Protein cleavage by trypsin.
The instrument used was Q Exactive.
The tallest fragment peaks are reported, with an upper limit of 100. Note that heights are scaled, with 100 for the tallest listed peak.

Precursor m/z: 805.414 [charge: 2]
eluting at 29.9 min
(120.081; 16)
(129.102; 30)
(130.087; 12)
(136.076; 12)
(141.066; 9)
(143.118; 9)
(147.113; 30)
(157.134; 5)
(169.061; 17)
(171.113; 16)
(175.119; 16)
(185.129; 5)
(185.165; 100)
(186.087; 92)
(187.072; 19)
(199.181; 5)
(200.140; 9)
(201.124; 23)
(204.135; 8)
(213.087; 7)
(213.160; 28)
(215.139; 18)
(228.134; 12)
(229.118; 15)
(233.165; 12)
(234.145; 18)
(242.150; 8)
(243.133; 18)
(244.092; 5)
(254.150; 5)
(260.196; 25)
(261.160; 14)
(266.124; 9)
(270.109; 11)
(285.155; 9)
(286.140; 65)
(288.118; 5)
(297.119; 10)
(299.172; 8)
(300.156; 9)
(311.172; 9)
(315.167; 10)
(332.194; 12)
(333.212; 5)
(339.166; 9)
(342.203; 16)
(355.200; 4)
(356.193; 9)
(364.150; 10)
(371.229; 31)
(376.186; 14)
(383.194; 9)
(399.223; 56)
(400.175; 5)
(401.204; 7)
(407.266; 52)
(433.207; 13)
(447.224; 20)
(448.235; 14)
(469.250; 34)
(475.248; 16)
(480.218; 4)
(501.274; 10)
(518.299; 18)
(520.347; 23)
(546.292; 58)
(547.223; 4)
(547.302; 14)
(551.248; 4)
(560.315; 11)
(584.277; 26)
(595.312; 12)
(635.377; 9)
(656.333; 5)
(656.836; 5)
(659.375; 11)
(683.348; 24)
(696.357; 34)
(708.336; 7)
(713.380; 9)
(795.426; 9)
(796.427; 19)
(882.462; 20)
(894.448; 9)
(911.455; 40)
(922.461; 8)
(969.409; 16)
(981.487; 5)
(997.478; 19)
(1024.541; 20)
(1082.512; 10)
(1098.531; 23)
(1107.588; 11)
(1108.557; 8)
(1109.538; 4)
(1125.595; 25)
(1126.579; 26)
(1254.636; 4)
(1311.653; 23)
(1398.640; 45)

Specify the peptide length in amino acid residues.
Residues: 15.

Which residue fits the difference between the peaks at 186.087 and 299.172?
Gap: 113.085 | Match: leucine or isoleucine (L/I) | Residue mass: 113.084

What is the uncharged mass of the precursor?
Evaluating 2 × (m/z − 1.00728) gives 1608.813 Da.

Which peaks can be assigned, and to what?
ion	m/z
y1-H2O	129.102
y1-NH3	130.087
y1	147.113
b2-NH3	169.061
b2	186.087
y2	204.135
int. GET-H2O	270.109
int. NLG	285.155
int. GET	288.118
b3	299.172
int. LGE	300.156
y3-NH3	315.167
y3	332.194
b4-NH3	339.166
int. IDI	342.203
b4	356.193
int. LGET	401.204
y8-H2O^2	447.224
y4	469.250
int. VDHQ	480.218
y5	584.277
y12^2	656.333
y12^2+i	656.836
y6	683.348
y7	796.427
y8-NH3	894.448
y8	911.455
y9	1024.541
y10-H2O	1107.588
y10-NH3	1108.557
y10	1125.595
y11	1254.636
y12	1311.653

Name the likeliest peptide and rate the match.
1. ANLGETIDIVDHQGK	99%

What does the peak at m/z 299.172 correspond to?
It is b3 at m/z 299.172: the first 3 residues (ANL), charge 1+.

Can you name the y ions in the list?
y1, y2, y3, y4, y5, y6, y7, y8, y9, y10, y11 and y12.

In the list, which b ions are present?
b2, b3 and b4.